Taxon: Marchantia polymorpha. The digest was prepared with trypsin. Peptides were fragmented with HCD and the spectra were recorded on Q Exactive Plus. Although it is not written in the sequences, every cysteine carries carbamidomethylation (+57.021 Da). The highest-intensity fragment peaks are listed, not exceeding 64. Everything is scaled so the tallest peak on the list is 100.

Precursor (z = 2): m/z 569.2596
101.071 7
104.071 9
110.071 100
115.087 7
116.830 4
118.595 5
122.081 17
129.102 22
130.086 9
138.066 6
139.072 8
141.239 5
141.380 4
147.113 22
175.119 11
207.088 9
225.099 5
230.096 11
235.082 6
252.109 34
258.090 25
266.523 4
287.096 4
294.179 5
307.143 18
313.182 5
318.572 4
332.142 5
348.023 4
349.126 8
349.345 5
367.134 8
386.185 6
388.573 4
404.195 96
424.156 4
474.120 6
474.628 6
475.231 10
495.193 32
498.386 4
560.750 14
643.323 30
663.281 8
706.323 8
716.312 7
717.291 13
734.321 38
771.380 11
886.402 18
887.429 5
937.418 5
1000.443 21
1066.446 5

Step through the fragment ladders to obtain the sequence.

Neutral mass 1136.505 Da (precursor m/z 569.2596, 2+).

y ions read from the C-terminal end; the starting point is water plus a proton (19.018):
y1 147.113: +128.095 = K
y2 307.143: +160.030 = C(+57.02)
y3 404.195: +97.052 = P
y4 475.231: +71.036 = A
y6 643.323: +168.092 = possibly A + P (order not shown)
y ion 771.380: +128.057 = possibly Q, or A + G (order not shown)
y ion 886.402: +115.022 = D
y ion 1000.443: +114.041 = N
Step from the last y ion to MH+: 137.07 = H

b series | from N-terminus | start H+ (1.007):
b2 252.109: +251.102 = possibly H + N (order not shown)
b3 367.134: +115.025 = D
b4 424.156: +57.022 = G
b5 495.193: +71.037 = A
b7 663.281: +168.088 = possibly A + P (order not shown)
b8 734.321: +71.040 = A
What remains between the final b ion and the whole peptide (MH+, less water)? 385.18 = an unassigned stretch

So far the sequence reads HNDGA[168.088]APCK, with masses in place of the unread parts.

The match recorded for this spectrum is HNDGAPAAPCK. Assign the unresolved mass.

168.088 Da is PA, whose residues add up to 168.090.
Whole peptide: calculated 1136.503 Da, measured 1136.505.

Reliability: 99%
Fragment assignments: immonium H = 110.07, y1-H2O = 129.10, y1-NH3 = 130.09, y1 = 147.11, int(PC-CO) = 230.10, b2-NH3 = 235.08, b2 = 252.11, int(PC) = 258.09, int(NDG) = 287.10, y2 = 307.14, b7(2+) = 332.14, b3-H2O = 349.13, b3 = 367.13, y3-H2O = 386.19, y3 = 404.20, b4 = 424.16, y4 = 475.23, b5 = 495.19, prec-NH3(2+) = 560.75, y6 = 643.32, b7 = 663.28, a8 = 706.32, b8-H2O = 716.31, b8-NH3 = 717.29, b8 = 734.32, y8 = 771.38, y9 = 886.40, y10 = 1000.44